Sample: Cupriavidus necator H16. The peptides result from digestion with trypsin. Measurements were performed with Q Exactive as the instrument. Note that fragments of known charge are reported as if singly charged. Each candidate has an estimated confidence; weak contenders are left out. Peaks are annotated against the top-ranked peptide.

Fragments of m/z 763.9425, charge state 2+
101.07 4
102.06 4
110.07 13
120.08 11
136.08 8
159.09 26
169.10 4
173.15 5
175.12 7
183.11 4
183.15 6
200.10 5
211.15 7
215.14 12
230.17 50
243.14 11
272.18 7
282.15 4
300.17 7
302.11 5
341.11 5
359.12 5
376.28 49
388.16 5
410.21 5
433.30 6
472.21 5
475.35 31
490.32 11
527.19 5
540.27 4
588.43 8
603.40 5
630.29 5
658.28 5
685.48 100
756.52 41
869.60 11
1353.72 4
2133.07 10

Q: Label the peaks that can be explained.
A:
376.28,y1
475.35,y2
588.43,y3
685.48,y4
756.52,y5
869.60,y6
243.14,b2
472.21,b5
658.28,b6
282.15,b3-18
215.14,a2
630.29,a6
169.10,internal-AP
183.15,internal-PI-28
211.15,internal-PI
272.18,internal-WL-28
300.17,internal-WL
302.11,internal-DW
359.12,internal-EGGD
102.06,immonium E
159.09,immonium W
230.17,intact tag

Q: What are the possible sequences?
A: LEGGDWLAPIVK[TMT6plex] (confidence 0.99)

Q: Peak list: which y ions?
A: y1, y2, y3, y4, y5 and y6.

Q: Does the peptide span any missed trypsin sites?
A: None present.